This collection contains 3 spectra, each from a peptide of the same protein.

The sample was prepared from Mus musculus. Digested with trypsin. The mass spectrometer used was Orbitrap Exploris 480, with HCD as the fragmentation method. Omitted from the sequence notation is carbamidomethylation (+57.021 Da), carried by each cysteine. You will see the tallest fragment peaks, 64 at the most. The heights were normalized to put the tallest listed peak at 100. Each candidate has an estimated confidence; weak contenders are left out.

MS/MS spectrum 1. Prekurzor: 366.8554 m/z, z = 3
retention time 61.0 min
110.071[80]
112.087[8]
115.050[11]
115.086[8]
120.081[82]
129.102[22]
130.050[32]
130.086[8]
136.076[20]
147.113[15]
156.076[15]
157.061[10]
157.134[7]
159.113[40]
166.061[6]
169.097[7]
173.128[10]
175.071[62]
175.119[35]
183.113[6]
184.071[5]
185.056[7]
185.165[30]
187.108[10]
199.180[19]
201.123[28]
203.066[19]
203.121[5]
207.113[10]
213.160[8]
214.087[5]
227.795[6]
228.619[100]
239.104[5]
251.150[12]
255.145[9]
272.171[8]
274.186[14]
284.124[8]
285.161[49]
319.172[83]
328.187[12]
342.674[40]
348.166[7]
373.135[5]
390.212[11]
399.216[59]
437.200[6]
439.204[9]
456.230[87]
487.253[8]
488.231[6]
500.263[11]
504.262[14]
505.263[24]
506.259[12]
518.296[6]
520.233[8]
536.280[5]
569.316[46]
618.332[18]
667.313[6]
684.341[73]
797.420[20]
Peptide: DSVLDIHGSR (prob. 99%)
Peak labels:
y4^2	228.62
y4	456.23
y3	319.17
imm H	110.07
y6	684.34
a2	175.07
y7^2	399.22
y5^2	285.16
y5	569.32
int. SV-28	159.11
y6^2	342.67
y1	175.12
int. VL-28	185.17
y7	797.42
b2	203.07
int. VLD	328.19
int. IH	251.15
y7-18^2	390.21
int. SV	187.11
y4-17	439.20
b3-18	284.12
int. VL	213.16
imm R-17	112.09
int. SV-18	169.10
b2-18	185.06
y6-17	667.31

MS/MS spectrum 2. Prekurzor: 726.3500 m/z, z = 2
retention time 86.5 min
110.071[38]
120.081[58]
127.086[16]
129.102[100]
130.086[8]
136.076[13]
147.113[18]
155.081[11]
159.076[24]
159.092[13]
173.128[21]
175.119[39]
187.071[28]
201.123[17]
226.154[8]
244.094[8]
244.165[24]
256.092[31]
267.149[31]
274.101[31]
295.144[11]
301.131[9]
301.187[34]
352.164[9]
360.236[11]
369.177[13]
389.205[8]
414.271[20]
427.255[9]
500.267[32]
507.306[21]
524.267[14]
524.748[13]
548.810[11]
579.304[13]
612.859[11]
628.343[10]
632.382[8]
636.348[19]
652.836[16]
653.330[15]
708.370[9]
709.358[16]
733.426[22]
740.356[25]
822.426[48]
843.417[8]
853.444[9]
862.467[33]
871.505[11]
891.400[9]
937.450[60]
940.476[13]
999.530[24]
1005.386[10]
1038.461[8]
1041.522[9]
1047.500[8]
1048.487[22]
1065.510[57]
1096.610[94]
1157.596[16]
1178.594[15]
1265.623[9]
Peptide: DASLQDWEFGKR (prob. 99%)
Peak labels:
y7	937.45
imm F	120.08
y8	1065.51
y6	822.43
y1	175.12
b3	274.10
b3-18	256.09
b2	187.07
a2	159.08
y8-17	1048.49
y4	507.31
y5	636.35
y9	1178.59
y8-17^2	524.75
imm W	159.09
b4-18	369.18
y3	360.24
y10	1265.62
y8-18	1047.50

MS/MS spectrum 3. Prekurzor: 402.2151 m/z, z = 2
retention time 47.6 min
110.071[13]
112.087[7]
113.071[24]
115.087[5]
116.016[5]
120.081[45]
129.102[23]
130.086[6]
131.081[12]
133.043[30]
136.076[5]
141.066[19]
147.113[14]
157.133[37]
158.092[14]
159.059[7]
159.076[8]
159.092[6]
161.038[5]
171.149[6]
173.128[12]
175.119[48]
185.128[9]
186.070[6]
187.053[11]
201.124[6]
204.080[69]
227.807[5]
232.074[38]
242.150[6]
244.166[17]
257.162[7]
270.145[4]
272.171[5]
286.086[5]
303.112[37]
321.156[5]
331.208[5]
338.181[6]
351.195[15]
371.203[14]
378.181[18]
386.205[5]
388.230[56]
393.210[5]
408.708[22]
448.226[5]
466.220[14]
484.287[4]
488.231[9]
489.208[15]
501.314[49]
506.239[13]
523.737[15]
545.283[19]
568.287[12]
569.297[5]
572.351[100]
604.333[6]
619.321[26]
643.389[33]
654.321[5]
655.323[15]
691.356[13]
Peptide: CAALGGVR (prob. 90%)
Peak labels:
y6	572.35
a2	204.08
y4	388.23
y5	501.31
y1	175.12
b2	232.07
int. AL-28	157.13
b3	303.11
y7	643.39
a1	133.04
y4-17	371.20
y1-17	158.09
int. AL	185.13
imm R-17	112.09
y2-17	257.16
int. ALG	242.15
y3	331.21
precursor-18^2	393.21
y5-17	484.29

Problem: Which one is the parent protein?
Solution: 182 kDa tankyrase-1-binding protein (Tnks1bp1, P58871).